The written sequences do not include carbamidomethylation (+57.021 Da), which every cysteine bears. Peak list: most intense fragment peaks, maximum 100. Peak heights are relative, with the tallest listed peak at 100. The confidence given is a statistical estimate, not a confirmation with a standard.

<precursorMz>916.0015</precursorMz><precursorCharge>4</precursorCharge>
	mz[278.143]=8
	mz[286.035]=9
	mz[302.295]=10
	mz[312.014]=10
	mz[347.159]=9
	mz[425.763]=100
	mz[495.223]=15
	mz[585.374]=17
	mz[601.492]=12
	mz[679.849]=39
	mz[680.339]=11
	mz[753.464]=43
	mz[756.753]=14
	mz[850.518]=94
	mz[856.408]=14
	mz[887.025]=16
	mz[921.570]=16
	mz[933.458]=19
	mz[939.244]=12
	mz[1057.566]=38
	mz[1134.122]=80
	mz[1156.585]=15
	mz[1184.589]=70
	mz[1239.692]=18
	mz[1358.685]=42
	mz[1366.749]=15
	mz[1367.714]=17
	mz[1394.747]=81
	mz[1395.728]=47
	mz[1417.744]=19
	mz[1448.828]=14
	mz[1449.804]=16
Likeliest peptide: ETSGRPLDSIGAPLPGPAGDPVKPTSLEAPPAPLLSR 0.60
Neutral mass: 3659.977 Da
Ions assigned: 585.374 -> y5 | 753.464 -> y7 +PA | 850.518 -> y8 +P | 425.763 -> y8++ | 1448.828 -> y14 | 887.025 -> y17++ +PVK | 1134.122 -> y23++ | 856.408 -> b8 | 1184.589 -> b12 | 1394.747 -> b14 +PL | 495.223 -> internal PGPAGD

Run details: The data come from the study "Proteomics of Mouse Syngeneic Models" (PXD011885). The sample is from Mus musculus. The sample: strain: RENCA; tumor type: renal cancer; extract: membrane-enriched fraction. The peptides result from digestion with trypsin. Mass spectrometer Q Exactive, fragmentation HCD.